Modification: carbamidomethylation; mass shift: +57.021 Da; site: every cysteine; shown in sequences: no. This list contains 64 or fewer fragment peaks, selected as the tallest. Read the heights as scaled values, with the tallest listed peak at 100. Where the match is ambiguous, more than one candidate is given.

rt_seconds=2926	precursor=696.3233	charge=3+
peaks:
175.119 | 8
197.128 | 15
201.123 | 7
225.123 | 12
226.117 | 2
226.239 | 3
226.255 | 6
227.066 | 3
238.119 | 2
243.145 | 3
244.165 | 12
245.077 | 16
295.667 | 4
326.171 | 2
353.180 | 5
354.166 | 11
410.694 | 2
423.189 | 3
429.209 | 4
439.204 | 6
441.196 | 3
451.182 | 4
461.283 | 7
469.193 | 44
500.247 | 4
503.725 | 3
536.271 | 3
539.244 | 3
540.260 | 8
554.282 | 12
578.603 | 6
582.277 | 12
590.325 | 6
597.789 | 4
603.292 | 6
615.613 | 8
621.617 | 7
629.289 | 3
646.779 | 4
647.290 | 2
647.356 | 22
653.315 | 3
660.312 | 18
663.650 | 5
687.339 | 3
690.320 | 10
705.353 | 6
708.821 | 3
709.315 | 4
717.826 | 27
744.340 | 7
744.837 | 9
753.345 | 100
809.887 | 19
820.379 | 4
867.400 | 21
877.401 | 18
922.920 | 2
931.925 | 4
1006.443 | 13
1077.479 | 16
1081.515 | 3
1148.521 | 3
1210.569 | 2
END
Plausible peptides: {"(pyro)-QLEDIADNKAEGDDESAKR": "99%"}
Calculated monoisotopic mass: 2085.9451 Da; Error: +1.4 ppm; Intensity explained: 83%; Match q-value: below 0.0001; Order taken from the database: Q1-L2, S16-K18
Ions assigned:
175.119 y1
461.283 y4
590.325 y5
295.667 y5++
705.353 y6
353.180 y6++
820.379 y7
410.694 y7++
877.401 y8
439.204 y8++
1006.443 y9
503.725 y9++
1077.479 y10
539.244 y10++
603.292 y11++
660.312 y12++
717.826 y13++
753.345 y14++
809.887 y15++
867.400 y16++
578.603 y16+++
931.925 y17++
621.617 y17+++
225.123 b2
354.166 b3
469.193 b4
582.277 b5
653.315 b6
1081.515 b10
1210.569 b11
687.339 y6-H2O
708.821 y13-H2O++
709.315 y13-NH3++
744.340 y14-H2O++
744.837 y14-NH3++
922.920 y17-H2O++
451.182 b4-H2O
197.128 a2
326.171 a3
441.196 a4
554.282 a5
690.320 precursor-H2O+++
227.066 internal-ED-H2O
243.145 internal-NK
245.077 internal-ED
429.209 internal-ADNK

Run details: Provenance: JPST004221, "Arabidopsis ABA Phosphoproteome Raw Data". Taxonomy: Arabidopsis thaliana. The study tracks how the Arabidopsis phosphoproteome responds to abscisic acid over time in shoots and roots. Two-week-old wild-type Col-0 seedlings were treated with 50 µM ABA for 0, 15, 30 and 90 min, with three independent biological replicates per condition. Sample conditions: strain: Col-0; genotype: wild type; material: root; treatment: abscisic acid (ABA); dose: 50 µM; time: 0 min; extract: phosphopeptide enrichment (HAMMOC). enzyme=trypsin. Fragmentation was carried out by HCD, with Q Exactive as the instrument.